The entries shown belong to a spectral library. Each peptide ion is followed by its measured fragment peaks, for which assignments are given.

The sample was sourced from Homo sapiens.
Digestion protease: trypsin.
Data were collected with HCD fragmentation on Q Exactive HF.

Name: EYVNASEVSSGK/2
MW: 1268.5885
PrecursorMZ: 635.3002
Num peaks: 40
120.081 7
129.102 32 y1-H2O+
130.087 15 y1-NH3+
131.081 11
136.076 37 imm. Y
147.113 21 y1+
158.092 11
159.077 10
175.119 55
199.180 9
201.123 11
213.086 8
219.113 9
231.096 9
241.082 11
247.107 9
258.146 11
265.118 27 a2+
271.175 14
276.156 8
288.203 100
292.130 7
293.112 15 b2+
348.155 22
378.198 11 y4+
421.713 7
433.246 7
477.273 7
538.247 10
617.337 8
618.326 28
693.340 15 y7+
734.337 11
764.376 11 y8+
834.383 11
878.418 18 y9+
949.414 14
977.491 7 y10+
1045.454 12
1112.469 8
ID confidence: secure

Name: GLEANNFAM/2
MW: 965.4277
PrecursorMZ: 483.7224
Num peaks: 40
120.081 100 imm. F
129.102 12
130.086 6
133.032 16
133.061 5
136.076 16
143.118 37 a2+
147.113 10
150.058 45 y1+
156.077 6
159.092 10
166.086 6
171.113 19 b2+
173.129 12
175.119 21
186.087 6 internal AN
187.071 6
199.180 7
201.123 8
221.095 11 y2+
227.100 5
229.095 7 internal NN
229.155 23
233.165 14
235.107 21
242.150 6
263.102 6
300.161 6
327.130 5
344.156 10
373.208 22
376.161 5 internal NNF
428.251 6
502.299 7
505.255 7
582.252 9 b6-NH3+
599.288 5
704.360 5
728.473 5
765.410 7
ID confidence: secure